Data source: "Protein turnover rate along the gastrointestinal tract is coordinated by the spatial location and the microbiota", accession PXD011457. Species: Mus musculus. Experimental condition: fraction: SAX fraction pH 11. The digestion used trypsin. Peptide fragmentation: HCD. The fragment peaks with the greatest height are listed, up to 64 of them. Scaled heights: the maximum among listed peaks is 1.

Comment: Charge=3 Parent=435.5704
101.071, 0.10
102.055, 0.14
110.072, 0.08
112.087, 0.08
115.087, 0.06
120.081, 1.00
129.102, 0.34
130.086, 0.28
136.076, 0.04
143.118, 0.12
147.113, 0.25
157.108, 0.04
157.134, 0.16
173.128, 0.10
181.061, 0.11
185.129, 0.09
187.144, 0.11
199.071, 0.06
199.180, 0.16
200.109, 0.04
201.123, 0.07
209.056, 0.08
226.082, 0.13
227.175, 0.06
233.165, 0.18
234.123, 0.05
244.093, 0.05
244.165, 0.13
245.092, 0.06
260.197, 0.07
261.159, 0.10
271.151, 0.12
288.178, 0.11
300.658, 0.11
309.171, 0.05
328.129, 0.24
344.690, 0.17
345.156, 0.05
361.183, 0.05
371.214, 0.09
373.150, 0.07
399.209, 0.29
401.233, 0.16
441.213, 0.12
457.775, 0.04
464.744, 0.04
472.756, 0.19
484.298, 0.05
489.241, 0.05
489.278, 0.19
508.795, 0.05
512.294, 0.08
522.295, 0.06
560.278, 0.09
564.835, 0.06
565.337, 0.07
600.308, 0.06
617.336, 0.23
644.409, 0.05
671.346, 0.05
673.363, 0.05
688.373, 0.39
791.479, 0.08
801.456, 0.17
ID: ENFLLAQARDK [firm, 99%]
Mods: none; Elemental formula: C57H93N17O18; Theoretical neutral mass: 1303.6884 Da; Mass error: +0.7 ppm; Share of listed intensity explained: 60%; Protein's organism: Mus musculus; Neutral mass: 1303.689 Da
Marked peaks:
120.081 imm. F
688.373 b6+
129.102 y1-H2O+
130.086 y1-NH3+
147.113 y1+
617.336 b5+
489.278 y4+
233.165 int FL-CO
801.456 y7+
344.690 y6++
157.134 int LA-CO
401.233 y7++
199.180 int LL-CO
102.055 a1+
226.082 b2-H2O+
300.658 y5-NH3++
101.071 imm. Q
261.159 int FL
185.129 int LA
112.087 imm. R-NH3
373.150 b3-H2O+
600.308 b5-NH3+
227.175 int LL
309.171 y5++
244.093 b2+
671.346 b6-NH3+
457.775 y8++